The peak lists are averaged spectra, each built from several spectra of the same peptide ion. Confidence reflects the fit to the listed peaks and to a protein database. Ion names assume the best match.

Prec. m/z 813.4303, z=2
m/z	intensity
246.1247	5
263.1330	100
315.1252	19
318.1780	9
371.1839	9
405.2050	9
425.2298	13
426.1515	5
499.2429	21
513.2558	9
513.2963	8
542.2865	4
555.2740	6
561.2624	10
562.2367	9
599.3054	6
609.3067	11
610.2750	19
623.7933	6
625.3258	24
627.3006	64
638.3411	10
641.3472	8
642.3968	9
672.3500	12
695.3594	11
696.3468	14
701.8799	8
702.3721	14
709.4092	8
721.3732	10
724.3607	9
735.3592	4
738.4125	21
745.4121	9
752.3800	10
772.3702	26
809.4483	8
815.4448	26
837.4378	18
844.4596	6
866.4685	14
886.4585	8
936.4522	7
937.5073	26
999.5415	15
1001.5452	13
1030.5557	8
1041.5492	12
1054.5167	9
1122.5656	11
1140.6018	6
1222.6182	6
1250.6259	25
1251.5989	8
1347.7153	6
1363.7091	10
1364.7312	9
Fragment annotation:
* 263.1330 = y2
* 999.5415 = y9
* 315.1252 = b3
* 499.2429 = b5
* 627.3006 = b6
* 724.3607 = b7
* 837.4378 = b8
* 1122.5656 = b11
* 1250.6259 = b12
* 1363.7091 = b13
* 772.3702 = y7-NH3
* 610.2750 = b6-NH3
* 599.3054 = a6
* 809.4483 = a8
* 1222.6182 = a12
* 425.2298 = int. PLVD
* 1364.7312 = b13 M+1
Interpretation: AQDLAQPLVDAQIPF
Reliability: 0.99
Modified residues: none; Molecular formula: C74H116N18O23; Theoretical neutral mass: 1624.8461 Da; Explained intensity: 48%; Order not shown by the fragments: A1-D3, L4-A5, V9-A11, P14-F15

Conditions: The sample analysed here came from Zea mays. Method used for fragmentation: CID.